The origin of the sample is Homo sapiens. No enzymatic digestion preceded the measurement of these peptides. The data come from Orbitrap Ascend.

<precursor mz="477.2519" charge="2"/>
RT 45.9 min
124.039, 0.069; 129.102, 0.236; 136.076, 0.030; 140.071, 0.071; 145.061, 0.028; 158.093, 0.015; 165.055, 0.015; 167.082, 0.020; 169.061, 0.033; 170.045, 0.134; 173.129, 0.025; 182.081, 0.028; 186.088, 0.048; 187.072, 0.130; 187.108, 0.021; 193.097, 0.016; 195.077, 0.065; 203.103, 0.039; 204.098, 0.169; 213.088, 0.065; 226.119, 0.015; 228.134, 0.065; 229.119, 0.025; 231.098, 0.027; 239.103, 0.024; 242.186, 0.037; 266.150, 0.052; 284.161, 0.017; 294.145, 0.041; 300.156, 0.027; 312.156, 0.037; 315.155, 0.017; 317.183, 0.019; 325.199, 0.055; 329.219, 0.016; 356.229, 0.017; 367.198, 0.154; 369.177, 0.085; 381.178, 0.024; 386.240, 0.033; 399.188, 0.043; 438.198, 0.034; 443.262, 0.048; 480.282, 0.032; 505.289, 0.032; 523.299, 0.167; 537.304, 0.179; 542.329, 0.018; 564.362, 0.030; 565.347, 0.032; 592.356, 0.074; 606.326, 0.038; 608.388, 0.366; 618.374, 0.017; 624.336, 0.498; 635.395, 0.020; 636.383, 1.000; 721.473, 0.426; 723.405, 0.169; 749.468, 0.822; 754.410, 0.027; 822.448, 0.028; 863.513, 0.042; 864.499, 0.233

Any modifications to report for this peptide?
Negative.

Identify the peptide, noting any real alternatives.
ETVSGLKGY - secure

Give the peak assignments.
{"182.081": "y1 +Y", "239.103": "y2 +G", "367.198": "y3 +K", "480.282": "y4 +L", "537.304": "y5 +G", "624.336": "y6 +S", "723.405": "y7 +V", "231.098": "b2 +ET", "606.326": "y6-18", "213.088": "b2-18", "312.156": "b3-18", "399.188": "b4-18", "754.410": "b8-18", "203.103": "a2", "356.229": "internal GLKG", "386.240": "internal SGLK", "136.076": "immonium Y"}

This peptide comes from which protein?
Cleavage and polyadenylation specificity factor subunit 1 (CPSF1, Q10570), residues 1112 to 1120.